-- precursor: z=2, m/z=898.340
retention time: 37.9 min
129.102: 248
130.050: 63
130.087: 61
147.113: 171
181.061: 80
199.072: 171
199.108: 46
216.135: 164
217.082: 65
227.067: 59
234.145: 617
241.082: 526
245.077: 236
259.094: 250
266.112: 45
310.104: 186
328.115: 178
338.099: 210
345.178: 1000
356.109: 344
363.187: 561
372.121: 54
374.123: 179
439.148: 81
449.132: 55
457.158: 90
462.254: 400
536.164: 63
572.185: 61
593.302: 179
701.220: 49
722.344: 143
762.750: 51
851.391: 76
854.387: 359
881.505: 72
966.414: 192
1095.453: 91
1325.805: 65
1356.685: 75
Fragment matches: {"147.11": "y1", "234.15": "y2", "363.19": "y3", "462.25": "y4", "593.30": "y5", "722.34": "y6", "851.39": "y7", "966.41": "y8", "1095.45": "y9", "199.07": "b2", "328.12": "b3", "457.16": "b4", "572.19": "b5", "701.22": "b6", "129.10": "y1-18", "130.09": "y1-17", "216.14": "y2-18", "345.18": "y3-18", "181.06": "b2-18", "310.10": "b3-18", "439.15": "b4-18", "217.08": "int. SE", "227.07": "int. ED-18", "241.08": "int. EE-18", "245.08": "int. ED", "259.09": "int. EE", "356.11": "int. EED-18", "374.12": "int. EED"}
Top hit: (-17.03)-QSEEDEEDEEMVESK
P(correct): 0.99
Other candidates: none
Molecular formula: C70H106N16O37S
Calculated mass: 1794.6625 Da
Matched intensity: 85%
Bond coverage: 13 of 14
Taxon: Homo sapiens
Order not shown by the fragments: Q1-S2

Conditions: The sample was taken from Homo sapiens. Spectra were acquired by HCD fragmentation.